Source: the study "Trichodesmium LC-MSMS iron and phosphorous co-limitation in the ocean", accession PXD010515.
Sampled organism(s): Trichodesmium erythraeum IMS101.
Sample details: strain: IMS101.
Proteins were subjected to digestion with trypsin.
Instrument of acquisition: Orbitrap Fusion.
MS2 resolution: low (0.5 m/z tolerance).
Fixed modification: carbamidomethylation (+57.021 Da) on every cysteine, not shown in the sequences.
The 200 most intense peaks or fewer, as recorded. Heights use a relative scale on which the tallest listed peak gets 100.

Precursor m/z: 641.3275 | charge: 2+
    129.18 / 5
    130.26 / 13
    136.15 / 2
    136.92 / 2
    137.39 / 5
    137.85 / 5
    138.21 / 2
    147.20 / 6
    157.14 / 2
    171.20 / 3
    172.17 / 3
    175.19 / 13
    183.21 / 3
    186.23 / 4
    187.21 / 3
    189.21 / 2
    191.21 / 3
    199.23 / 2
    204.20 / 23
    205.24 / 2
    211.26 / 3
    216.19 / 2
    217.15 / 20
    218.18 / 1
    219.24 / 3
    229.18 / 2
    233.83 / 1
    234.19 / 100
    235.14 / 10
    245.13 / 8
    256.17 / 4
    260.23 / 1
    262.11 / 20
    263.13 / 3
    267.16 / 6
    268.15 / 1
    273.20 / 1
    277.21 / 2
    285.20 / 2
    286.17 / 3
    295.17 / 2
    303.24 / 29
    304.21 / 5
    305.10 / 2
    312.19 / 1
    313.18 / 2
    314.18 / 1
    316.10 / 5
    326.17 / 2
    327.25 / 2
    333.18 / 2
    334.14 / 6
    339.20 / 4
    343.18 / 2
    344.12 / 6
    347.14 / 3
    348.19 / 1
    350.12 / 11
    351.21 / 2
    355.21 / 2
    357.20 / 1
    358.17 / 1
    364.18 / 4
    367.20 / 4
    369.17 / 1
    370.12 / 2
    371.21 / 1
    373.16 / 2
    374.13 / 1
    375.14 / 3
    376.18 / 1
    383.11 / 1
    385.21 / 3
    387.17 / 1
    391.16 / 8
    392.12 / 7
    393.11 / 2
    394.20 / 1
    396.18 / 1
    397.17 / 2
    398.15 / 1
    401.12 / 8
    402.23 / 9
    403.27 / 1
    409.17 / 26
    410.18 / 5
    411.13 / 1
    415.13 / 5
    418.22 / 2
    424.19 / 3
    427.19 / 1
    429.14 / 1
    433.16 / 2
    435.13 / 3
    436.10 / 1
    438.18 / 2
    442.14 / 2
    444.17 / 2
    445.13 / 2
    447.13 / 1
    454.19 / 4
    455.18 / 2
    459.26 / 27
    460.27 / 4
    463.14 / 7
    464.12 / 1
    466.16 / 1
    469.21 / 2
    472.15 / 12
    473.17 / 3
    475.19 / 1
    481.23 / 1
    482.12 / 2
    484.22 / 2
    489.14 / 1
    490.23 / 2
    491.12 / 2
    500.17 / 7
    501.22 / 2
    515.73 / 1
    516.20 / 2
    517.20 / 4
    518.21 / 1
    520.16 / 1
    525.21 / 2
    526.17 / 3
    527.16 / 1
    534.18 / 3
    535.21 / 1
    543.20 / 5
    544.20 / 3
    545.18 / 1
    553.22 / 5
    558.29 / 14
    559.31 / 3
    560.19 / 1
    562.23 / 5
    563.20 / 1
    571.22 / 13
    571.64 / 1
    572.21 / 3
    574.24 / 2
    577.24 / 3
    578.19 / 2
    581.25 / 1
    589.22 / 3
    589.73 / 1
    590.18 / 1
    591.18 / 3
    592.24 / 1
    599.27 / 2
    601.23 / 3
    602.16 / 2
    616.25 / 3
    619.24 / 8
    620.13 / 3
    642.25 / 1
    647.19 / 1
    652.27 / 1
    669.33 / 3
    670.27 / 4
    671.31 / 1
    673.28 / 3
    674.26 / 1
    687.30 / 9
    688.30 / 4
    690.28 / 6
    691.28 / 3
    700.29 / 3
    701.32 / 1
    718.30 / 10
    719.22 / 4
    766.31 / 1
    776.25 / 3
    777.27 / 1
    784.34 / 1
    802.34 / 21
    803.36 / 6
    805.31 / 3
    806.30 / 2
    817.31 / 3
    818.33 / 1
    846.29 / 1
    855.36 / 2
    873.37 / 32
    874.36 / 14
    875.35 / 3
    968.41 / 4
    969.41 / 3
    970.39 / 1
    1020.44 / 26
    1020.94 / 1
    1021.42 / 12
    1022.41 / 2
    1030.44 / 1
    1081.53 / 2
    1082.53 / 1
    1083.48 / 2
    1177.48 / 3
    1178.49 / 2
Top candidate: NFFADEVGVVGK
Probability: 0.99
Modified residues: none; Molecular formula: C59H88N14O18; Share of listed intensity explained: 45%; Bond coverage: 10 of 11; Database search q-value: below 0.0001; Precursor neutral mass: 1280.640 Da
Labelled peaks:
- 147.20: y1+
- 204.20: y2+
- 303.24: y3+
- 402.23: y4+
- 459.26: y5+
- 558.29: y6+
- 687.30: y7+
- 802.34: y8+
- 873.37: y9+
- 1020.44: y10+
- 262.11: b2+
- 409.17: b3+
- 286.17: y3-NH3+
- 385.21: y4-NH3+
- 669.33: y7-H2O+
- 245.13: b2-NH3+
- 391.16: b3-H2O+
- 463.14: b4-NH3+
- 577.24: b5-H2O+
- 805.31: b7-H2O+
- 234.19: a2+
- 403.27: y4+ 13C
- 410.18: b3+ 13C
- 460.27: y5+ 13C
- 464.12: b4-NH3+ 13C
- 559.31: y6+ 13C
- 688.30: y7+ 13C
- 803.36: y8+ 13C
- 874.36: y9+ 13C